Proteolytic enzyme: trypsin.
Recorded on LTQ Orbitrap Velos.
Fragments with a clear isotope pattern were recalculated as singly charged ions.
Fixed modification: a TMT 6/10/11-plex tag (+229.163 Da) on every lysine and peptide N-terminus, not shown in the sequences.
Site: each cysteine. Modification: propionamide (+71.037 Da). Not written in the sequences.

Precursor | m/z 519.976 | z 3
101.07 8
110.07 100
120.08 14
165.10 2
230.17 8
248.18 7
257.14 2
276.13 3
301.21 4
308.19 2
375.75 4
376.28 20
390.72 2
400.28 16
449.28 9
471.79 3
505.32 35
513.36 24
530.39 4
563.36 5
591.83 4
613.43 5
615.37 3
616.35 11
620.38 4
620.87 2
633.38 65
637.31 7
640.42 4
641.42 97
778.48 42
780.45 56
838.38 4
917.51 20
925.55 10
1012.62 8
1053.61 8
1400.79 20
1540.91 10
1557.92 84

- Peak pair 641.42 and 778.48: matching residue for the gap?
  Gap: 137.06 | Match: histidine (H) | Residue mass: 137.06

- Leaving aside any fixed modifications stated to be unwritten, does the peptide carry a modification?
  Modifications to report: none.

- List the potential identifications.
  {"AVIQHFQEK": "99%"}

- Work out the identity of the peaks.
  376.28 (y1) | 505.32 (y2) | 633.38 (y3) | 780.45 (y4) | 917.51 (y5) | 301.21 (b1) | 400.28 (b2) | 513.36 (b3) | 641.42 (b4) | 778.48 (b5) | 925.55 (b6) | 1053.61 (b7) | 591.83 (b8^2) | 615.37 (y3-H2O) | 616.35 (y3-NH3) | 308.19 (y3-H2O^2) | 613.43 (a4) | 1557.92 (precursor) | 276.13 (FQ internal) | 101.07 (imm Q) | 110.07 (imm H) | 120.08 (imm F) | 230.17 (cleaved tag)

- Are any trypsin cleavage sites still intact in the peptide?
  It has none.

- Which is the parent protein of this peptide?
  Amyloid-beta precursor protein (App, P12023), residues 430 to 438.

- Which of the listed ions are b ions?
  b1, b2, b3, b4, b5, b6, b7 and b8.